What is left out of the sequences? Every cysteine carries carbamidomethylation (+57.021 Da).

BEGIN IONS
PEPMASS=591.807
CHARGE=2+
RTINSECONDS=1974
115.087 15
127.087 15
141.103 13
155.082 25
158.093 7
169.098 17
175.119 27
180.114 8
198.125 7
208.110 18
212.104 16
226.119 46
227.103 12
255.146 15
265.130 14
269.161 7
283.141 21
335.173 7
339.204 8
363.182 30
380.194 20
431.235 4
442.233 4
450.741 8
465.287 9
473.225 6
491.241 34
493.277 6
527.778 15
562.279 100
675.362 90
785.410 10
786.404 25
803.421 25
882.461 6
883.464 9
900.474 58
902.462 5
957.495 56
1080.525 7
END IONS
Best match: AGPGPQLAQGMR
Certainty: 99%
Runners-up: none found
Chemical formula: C49H83N17O15S | From protein: Dynein axonemal assembly factor 8 (DNAAF8, Q8IYS4) | Residues: 358-369 | Order taken from the database: A1-G2, G10-M11
Peak labels:
internal GP-CO 127.087
internal GP 155.082
y1-NH3+ 158.093
y1+ 175.119
a3+ 198.125
b3-H2O+ 208.110
internal GPG 212.104
b3+ 226.119
a4+ 255.146
b4-H2O+ 265.130
b4+ 283.141
internal PQL 339.204
y3+ 363.182
b5+ 380.194
y8++ 450.741
y4+ 491.241
internal PGPQL 493.277
y10++ 527.778
y5+ 562.279
y6+ 675.362
y7+ 803.421
y8+ 900.474
y9+ 957.495

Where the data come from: The biological material was derived from Homo sapiens. Peptide fragmentation: HCD.